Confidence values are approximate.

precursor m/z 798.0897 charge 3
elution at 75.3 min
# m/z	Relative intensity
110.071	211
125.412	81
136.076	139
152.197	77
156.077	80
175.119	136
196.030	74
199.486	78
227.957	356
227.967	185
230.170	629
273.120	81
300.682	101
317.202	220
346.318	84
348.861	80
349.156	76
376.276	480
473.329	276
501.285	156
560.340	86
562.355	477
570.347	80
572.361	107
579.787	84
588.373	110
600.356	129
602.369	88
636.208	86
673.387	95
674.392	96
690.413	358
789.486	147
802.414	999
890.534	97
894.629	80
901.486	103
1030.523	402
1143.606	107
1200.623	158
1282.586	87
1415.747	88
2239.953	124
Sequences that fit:
  (+229.16)-SPSVSDVEIGMGNTVQWK(+229.16)	confident
Modifications: a TMT 6/10/11-plex tag on the N-terminus and a TMT 6/10/11-plex tag on K18
Molecular formula: C99[13C]8H172N24[15N]2O33S
Cleavages seen: 13 of 17
Source protein: Protein transport protein SEC23 (Sec23, A0A0B4K5Z8)
Protein positions: 438-455
Taxon: Drosophila melanogaster
Order not shown by the fragments: P2-S3, S5-D6, M11-N13
Matched peaks: 376.276 (y1) | 562.355 (y2) | 690.413 (y3) | 789.486 (y4) | 890.534 (y5) | 317.202 (b1) | 501.285 (b3) | 600.356 (b4) | 802.414 (b6) | 901.486 (b7) | 1030.523 (b8) | 1143.606 (b9) | 1200.623 (b10) | 673.387 (y3-NH3) | 572.361 (a4) | 273.120 (internal GNT) | 230.170 (cleaved tag)

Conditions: The sample comes from Drosophila melanogaster. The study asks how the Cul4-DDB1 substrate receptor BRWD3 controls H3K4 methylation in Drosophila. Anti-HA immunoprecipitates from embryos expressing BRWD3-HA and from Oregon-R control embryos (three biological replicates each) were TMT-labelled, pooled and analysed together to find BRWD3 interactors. Recorded for this sample: material: embryos; time: 18-24 h after egg laying; extract: anti-HA immunoprecipitation; mixed conditions: BRWD3-HA IP and Oregon-R control IP, 3 replicates each. Enzyme: trypsin. Run on Orbitrap Fusion, fragmented with HCD.